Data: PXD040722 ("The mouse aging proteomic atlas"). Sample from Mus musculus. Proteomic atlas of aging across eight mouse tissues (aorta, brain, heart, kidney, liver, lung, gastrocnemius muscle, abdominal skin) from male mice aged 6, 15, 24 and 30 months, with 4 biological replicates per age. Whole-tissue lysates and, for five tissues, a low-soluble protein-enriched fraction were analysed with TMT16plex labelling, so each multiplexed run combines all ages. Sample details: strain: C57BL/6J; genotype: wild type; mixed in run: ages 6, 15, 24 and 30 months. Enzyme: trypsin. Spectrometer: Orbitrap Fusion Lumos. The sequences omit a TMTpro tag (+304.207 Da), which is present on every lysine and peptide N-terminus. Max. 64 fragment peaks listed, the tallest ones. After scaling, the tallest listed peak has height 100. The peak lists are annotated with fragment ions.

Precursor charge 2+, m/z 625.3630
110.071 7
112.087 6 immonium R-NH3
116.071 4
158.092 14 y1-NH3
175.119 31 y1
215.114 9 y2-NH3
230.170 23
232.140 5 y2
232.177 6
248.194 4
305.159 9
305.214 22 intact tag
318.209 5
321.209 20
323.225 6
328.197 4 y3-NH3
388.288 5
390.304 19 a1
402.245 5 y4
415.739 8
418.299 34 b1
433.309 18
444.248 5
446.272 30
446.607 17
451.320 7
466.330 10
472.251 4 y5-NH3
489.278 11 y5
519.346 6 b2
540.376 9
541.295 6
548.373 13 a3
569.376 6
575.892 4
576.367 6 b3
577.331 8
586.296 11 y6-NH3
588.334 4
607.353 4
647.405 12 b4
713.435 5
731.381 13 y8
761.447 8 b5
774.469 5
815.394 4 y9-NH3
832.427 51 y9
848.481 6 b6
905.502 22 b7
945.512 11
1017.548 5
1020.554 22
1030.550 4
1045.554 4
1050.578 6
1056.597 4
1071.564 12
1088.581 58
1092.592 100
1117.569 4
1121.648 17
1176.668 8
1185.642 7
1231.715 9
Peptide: ITGANSGLGR
Match probability: 0.99
PTMs: only the fixed ones
Calculated monoisotopic mass: 1248.7111 Da
Intensity explained: 39%
Source protein: Retinol dehydrogenase 14 (Rdh14, Q9ERI6)
Taxon: Mus musculus